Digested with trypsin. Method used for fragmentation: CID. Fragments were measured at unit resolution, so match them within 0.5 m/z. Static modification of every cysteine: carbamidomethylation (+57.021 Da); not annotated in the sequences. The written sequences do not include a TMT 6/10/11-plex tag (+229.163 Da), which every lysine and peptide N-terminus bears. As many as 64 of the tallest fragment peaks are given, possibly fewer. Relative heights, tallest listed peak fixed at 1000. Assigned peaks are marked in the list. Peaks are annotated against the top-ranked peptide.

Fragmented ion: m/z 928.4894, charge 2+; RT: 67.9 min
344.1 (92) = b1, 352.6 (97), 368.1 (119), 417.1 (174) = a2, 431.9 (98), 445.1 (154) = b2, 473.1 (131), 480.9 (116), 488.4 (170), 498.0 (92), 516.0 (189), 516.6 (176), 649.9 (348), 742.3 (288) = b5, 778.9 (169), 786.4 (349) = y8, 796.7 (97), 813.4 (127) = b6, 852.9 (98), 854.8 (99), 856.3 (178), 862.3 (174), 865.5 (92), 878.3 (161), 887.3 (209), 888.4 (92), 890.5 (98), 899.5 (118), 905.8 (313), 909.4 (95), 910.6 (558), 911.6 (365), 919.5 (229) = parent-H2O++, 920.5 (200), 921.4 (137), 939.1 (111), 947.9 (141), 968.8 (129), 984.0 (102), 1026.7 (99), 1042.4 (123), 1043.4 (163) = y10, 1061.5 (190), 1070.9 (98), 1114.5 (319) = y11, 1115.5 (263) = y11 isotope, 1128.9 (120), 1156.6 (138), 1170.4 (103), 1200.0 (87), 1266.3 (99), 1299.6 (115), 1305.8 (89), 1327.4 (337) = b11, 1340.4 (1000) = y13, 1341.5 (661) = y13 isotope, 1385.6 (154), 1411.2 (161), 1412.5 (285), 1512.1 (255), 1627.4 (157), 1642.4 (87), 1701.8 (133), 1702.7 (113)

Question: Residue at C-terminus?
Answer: It is arginine (R).

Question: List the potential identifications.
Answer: NTAPEAQESGLPSGLR
Certainty: near certain

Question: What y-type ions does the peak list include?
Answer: y8, y10, y11 and y13.

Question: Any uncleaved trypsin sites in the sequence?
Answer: Missed cleavages: none.